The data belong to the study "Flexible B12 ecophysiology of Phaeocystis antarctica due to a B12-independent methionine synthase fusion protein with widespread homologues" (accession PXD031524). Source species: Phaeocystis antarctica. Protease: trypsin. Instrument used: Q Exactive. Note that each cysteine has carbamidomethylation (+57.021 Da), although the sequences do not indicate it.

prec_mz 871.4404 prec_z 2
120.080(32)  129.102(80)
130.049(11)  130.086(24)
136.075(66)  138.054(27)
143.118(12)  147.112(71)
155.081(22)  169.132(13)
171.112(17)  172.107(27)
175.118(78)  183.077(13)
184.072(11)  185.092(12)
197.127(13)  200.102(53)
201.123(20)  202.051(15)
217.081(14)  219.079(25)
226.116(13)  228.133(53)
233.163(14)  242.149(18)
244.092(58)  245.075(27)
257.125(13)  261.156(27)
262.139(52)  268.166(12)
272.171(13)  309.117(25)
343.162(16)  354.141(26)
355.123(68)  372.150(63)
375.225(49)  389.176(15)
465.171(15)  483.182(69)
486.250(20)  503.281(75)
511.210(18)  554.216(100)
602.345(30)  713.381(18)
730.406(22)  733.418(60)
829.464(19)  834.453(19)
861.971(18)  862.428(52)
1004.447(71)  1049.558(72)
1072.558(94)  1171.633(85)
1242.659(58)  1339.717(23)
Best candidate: QAGDQAVNEVQVQLDK (confidence 0.99)
Modifications: none; Precursor mass error: +1.2 ppm; Matched intensity: 63%; Bond coverage: 13 of 15; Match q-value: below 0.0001
Peak assignments: y1-H2O (129.102), y1-NH3 (130.086), internal AV-CO (143.118), y1 (147.112), internal AV (171.112), a2 (172.107), b2-NH3 (183.077), b2 (200.102), internal VQ (228.133), internal QL (242.149), internal DQ (244.092), b3 (257.125), y2 (262.139), internal VNE (343.162), b4-H2O (354.141), b4-NH3 (355.123), b4 (372.150), y3 (375.225), b5-NH3 (483.182), y4-NH3 (486.250), y4 (503.281), b6-NH3 (554.216), y5 (602.345), y6-NH3 (713.381), y6 (730.406), y7 (829.464), precursor-H2O(2+) (862.428), y9 (1072.558), y10 (1171.633), y11 (1242.659)